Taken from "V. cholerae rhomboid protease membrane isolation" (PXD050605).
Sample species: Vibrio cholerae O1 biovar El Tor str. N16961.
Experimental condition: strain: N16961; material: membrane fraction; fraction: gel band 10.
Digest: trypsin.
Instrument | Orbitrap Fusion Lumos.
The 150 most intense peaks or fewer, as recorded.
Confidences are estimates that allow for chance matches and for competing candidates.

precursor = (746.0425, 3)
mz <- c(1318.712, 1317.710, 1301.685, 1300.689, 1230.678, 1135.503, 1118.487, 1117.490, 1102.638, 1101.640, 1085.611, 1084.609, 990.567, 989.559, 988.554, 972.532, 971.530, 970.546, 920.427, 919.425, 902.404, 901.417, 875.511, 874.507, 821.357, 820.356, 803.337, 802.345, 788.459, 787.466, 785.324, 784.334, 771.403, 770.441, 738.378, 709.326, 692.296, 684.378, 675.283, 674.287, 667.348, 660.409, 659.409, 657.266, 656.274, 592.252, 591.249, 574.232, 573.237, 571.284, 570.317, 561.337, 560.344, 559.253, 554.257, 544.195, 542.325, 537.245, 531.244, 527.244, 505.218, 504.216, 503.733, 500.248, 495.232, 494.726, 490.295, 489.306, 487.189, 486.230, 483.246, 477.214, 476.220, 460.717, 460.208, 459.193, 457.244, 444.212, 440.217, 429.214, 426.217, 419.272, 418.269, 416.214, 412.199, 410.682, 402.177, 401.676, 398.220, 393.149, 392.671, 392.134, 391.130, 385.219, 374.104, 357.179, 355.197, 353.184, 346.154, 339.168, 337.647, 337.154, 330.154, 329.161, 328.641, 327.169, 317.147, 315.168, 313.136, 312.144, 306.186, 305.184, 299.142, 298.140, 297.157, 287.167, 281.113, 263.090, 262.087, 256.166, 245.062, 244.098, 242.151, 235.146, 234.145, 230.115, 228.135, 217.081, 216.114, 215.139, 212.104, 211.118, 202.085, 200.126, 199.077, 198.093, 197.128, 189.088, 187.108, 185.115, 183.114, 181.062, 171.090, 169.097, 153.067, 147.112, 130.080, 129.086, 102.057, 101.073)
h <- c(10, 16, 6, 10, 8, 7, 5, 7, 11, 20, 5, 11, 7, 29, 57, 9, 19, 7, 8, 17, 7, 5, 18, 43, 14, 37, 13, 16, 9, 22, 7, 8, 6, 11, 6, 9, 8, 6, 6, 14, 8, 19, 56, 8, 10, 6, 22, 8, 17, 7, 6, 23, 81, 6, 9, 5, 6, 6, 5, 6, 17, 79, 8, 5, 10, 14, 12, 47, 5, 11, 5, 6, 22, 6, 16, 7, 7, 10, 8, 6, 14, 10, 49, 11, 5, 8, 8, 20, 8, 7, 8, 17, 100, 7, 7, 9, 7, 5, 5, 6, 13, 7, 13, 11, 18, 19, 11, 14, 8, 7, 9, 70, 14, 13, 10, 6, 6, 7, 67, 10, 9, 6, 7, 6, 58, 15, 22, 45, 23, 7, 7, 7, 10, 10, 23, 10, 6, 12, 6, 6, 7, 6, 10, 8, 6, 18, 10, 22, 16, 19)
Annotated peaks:
147.112,y1
234.145,y2
305.184,y3
418.269,y4
489.306,y5
560.344,y6
659.409,y7
787.466,y8
874.507,y9
988.554,y10
1101.640,y11
1230.678,y12
1317.710,y13
262.087,b2
391.130,b3
504.216,b4
591.249,b5
692.296,b6
820.356,b7
919.425,b8
1135.503,b10
770.441,y8-NH3
970.546,y10-H2O
971.530,y10-NH3
1084.609,y11-NH3
1300.689,y13-NH3
245.062,b2-NH3
374.104,b3-NH3
440.217,b4-CH4SO
487.189,b4-NH3
573.237,b5-H2O
674.287,b6-H2O
802.345,b7-H2O
901.417,b8-H2O
902.404,b8-NH3
1117.490,b10-H2O
476.220,a4
169.097,VS-H2O internal
187.108,VS internal
189.088,ST internal
202.085,NS internal
212.104,TQ-H2O internal
217.081,SE internal
228.135,QV internal
230.115,TQ internal
242.151,VAA internal
256.166,AAL internal
297.157,QVS-H2O internal
315.168,QVS internal
317.147,STQ internal
339.168,NEI-H2O internal
357.179,NEI internal
416.214,STQV internal
429.214,NSQV internal
444.212,NEIS internal
101.073,Imm-Q
102.057,Imm-E
235.146,y2 isotope
263.090,b2 isotope
306.186,y3 isotope
392.134,b3 isotope
419.272,y4 isotope
505.218,b4 isotope
592.252,b5 isotope
660.409,y7 isotope
821.357,b7 isotope
875.511,y9 isotope
920.427,b8 isotope
972.532,y10-NH3 isotope
989.559,y10 isotope
990.567,y10 2nd isotope
1085.611,y11-NH3 isotope
1102.638,y11 isotope
1118.487,b10-H2O isotope
1301.685,y13-NH3 isotope
1318.712,y13 isotope
Best hit: M[Oxidation]NEISTQVSELNSQVAALASK
Probability: 0.99
Lower-ranked matches: none close
Modifications: oxidation on M1; Intensity explained: 69%; Bonds covered: 19 of 20